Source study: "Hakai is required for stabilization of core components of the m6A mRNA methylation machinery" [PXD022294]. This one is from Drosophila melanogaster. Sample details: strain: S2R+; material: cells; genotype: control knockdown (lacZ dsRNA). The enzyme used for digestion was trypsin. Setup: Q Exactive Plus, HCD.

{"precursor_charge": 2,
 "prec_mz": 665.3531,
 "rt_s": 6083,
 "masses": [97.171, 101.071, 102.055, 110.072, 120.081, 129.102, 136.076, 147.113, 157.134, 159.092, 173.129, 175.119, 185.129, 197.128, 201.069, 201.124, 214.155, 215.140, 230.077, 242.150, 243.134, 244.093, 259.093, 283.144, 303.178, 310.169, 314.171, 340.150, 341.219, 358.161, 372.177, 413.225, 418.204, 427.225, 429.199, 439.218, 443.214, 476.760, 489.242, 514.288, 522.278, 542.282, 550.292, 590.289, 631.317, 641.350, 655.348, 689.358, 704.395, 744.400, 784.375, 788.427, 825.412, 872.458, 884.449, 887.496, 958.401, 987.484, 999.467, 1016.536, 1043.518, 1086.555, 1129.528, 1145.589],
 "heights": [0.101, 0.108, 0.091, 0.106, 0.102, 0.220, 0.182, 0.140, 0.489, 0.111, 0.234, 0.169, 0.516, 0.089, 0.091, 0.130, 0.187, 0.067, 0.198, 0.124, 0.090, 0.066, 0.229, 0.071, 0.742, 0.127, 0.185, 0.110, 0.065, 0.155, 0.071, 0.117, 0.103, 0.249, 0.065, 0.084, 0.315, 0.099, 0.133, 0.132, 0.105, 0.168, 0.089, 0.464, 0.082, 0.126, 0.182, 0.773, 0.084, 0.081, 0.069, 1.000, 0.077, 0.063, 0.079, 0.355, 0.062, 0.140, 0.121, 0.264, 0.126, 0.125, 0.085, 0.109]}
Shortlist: {"ALQ[+0.9840]EVVVTADQR": 0.99}
Mods: deamidation on Q3
Bonds covered: 10 of 11
Organism: Drosophila melanogaster
Stretches of unproven order: A1-L2
Peak labels: immonium Q (101.07), immonium E (102.06), a2 (157.13), VT-CO internal (173.13), y1 (175.12), b2 (185.13), VT internal (201.12), LQ[+0.9840]-CO internal (215.14), LQ[+0.9840] internal (243.13), DQ internal (244.09), Q[+0.9840]E internal (259.09), y2 (303.18), b3 (314.17), Q[+0.9840]EV-H2O internal (340.15), Q[+0.9840]EV internal (358.16), LQ[+0.9840]E internal (372.18), y3 (418.20), b4 (443.21), y4 (489.24), a5 (514.29), b5 (542.28), y5 (590.29), b6 (641.35), y6 (689.36), y7 (788.43), y8 (887.50), y9 (1016.54), y10 (1145.59)